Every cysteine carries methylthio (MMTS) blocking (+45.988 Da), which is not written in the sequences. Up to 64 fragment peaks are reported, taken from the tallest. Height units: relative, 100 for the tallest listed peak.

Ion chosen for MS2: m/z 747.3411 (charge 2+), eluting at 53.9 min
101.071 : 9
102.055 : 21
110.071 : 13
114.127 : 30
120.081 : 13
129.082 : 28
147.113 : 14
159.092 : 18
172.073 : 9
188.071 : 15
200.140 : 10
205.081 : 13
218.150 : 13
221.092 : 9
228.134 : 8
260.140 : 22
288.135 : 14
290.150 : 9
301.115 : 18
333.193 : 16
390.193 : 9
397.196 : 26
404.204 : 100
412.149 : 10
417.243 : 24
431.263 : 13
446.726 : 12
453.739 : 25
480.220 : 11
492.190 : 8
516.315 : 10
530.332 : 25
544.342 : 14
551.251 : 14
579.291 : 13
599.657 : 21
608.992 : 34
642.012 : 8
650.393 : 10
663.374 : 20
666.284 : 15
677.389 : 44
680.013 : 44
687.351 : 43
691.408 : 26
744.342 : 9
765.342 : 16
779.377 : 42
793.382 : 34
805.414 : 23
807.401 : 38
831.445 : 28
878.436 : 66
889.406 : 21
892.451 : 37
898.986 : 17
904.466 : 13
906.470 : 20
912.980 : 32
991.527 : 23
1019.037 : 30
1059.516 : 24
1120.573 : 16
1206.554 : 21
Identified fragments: 102.055 = Imm-E, 147.113 = y1, 159.092 = Imm-W, 260.140 = a2, 288.135 = b2, 333.193 = y2, 492.190 = b4, 687.351 = y6, 889.406 = y8, 1059.516 = y10, 1206.554 = y11
ID: TWM(+15.99)GLSDPEGAWK (85%)
Modified residues: oxidation on M3
Chemical formula: C67H96N16O21S
Theoretical neutral mass: 1492.6657 Da
Mass error: +1.3 ppm
Intensity explained: 16%
Bond coverage: 7 of 12
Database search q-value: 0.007
Protein match: C-type lectin domain family 10 member A (CLEC10A, Q8IUN9)
Species: Homo sapiens
Observed mass: 1492.668 Da
Residues the ladder does not order: T1-W2, S6-D7, P8-A11

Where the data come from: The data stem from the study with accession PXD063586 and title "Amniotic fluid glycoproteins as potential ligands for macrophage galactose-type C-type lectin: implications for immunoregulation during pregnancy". The biological source of the sample is Homo sapiens. The peptides come from proteins digested with trypsin. Note that the instrument was Orbitrap Exploris 480.